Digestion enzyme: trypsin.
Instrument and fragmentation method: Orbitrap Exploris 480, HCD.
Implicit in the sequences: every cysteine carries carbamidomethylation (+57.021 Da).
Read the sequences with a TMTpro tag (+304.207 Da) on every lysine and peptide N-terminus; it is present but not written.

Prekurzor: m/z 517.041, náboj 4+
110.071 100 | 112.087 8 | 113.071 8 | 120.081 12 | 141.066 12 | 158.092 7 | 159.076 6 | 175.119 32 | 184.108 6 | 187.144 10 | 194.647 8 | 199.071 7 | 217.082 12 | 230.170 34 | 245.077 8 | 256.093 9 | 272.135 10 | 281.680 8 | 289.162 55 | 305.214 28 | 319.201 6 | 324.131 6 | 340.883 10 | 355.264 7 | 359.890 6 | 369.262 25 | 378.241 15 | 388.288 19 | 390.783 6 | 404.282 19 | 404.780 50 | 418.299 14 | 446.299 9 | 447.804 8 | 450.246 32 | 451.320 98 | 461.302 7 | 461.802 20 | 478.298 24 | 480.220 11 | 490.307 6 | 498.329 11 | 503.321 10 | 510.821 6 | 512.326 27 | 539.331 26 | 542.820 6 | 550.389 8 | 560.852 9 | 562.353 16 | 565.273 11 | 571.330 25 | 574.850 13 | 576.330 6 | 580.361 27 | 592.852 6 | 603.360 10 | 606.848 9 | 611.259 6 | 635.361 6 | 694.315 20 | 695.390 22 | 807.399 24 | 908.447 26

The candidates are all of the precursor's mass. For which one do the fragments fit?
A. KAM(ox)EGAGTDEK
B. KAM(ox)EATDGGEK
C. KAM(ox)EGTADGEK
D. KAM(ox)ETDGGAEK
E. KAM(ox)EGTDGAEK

A: KAM(ox)EGAGTDEK.

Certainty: near certain
Assigned peaks:
| m/z | ion |
|---|---|
| 451.320 | y1+ |
| 580.361 | y2+ |
| 695.390 | y3+ |
| 369.262 | b1++ |
| 404.780 | b2++ |
| 478.298 | b3++ |
| 542.820 | b4++ |
| 571.330 | b5++ |
| 606.848 | b6++ |
| 635.361 | b7++ |
| 562.353 | y2-H2O+ |
| 281.680 | y2-H2O++ |
| 305.214 | whole tag |
Probable second peptide in the scan: KGQTHTLEDFQR, 4+, precursor 517.79. Ions: y1+ 175.119, y3+ 450.246, y4+ 565.273, y5+ 694.315, y6+ 807.399, y7+ 908.447